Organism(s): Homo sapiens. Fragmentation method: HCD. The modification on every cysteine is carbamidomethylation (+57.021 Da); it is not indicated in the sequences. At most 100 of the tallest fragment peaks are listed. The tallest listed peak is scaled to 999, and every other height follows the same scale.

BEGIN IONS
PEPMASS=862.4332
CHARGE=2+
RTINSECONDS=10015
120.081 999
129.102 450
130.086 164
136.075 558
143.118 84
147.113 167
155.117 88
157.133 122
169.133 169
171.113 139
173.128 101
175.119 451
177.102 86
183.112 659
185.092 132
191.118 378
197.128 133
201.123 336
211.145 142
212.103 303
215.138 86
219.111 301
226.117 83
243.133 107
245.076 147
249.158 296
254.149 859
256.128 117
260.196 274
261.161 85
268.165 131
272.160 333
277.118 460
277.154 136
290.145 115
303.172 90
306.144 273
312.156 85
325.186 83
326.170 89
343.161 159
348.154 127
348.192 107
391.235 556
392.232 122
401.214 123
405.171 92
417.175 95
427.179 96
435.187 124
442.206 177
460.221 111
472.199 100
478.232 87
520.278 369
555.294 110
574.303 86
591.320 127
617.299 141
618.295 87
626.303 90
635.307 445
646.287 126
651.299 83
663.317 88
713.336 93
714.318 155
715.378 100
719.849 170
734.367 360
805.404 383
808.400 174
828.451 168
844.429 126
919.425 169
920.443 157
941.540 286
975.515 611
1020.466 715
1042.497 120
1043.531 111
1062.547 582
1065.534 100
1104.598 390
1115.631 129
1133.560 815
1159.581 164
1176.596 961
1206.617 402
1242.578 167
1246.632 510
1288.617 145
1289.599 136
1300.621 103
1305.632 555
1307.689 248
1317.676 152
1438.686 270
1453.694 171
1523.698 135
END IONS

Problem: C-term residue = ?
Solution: That is lysine (K).

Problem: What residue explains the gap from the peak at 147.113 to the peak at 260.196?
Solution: Delta = 113.083; match: leucine or isoleucine (L/I) (residue mass 113.084).

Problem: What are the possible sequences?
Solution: LSAFENSIGAVDEMLK
How sure: very strong

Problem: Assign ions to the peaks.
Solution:
120.081 F immonium
129.102 y1-H2O
130.086 y1-NH3
147.113 y1
173.128 a2
183.112 b2-H2O
201.123 b2
254.149 b3-H2O
260.196 y2
272.160 b3
306.144 internal-SAF
343.161 internal-GAVD
348.154 internal-AFE
391.235 y3
401.214 b4-H2O
435.187 internal-SAFE
520.278 y4
617.299 y5-H2O
635.307 y5
734.367 y6
805.404 y7
975.515 y9
1062.547 y10
1176.596 y11
1288.617 y12-NH3
1305.632 y12